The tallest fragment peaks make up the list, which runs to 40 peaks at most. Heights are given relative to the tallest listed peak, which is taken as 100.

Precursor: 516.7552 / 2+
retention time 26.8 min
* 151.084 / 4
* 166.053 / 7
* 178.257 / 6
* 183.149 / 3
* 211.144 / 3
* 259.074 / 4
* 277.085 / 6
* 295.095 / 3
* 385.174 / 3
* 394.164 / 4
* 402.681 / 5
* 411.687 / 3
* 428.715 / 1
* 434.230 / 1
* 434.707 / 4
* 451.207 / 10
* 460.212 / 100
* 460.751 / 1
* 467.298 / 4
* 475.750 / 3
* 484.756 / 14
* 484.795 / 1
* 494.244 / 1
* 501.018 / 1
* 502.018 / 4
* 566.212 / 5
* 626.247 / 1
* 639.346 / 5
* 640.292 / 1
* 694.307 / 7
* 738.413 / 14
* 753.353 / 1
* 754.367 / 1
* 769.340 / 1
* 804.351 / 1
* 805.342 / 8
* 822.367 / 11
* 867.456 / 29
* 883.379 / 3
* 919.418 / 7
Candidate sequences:
#1 LPQKGDVEM(ox) [firm, 99%]
Modifications: oxidation on M9 | Formula: C43H73N11O16S | Precursor error: +0.1 ppm | Intensity explained: 85% | Protein: DNA (cytosine-5)-methyltransferase 1 (DNMT1, P26358) | Position in protein: 1211-1219 | Species: Homo sapiens | Observed mass: 1031.496 Da
Fragment assignments:
166.053 → y1
183.149 → a2
211.144 → b2
277.085 → y2-H2O
295.095 → y2
394.164 → y3
402.681 → y7-H2O++
411.687 → y7++
434.230 → b8++
451.207 → y8-H2O++
460.212 → y8++
467.298 → b4
484.756 → prec-CH4SO++
566.212 → y5
639.346 → b6
694.307 → y6
738.413 → b7
804.351 → y7-H2O
805.342 → y7-NH3
822.367 → y7
867.456 → b8
919.418 → y8

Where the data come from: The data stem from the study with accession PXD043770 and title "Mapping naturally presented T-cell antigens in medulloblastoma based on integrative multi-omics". The analysed material came from Homo sapiens. Conditions of this sample: material: brain tumor tissue; clinical group: medulloblastoma; extract: HLA class I immunoprecipitation (W6/32). No protease was used to prepare these peptides. Tandem mass spectra were obtained on Orbitrap Fusion Lumos by means of CID fragmentation.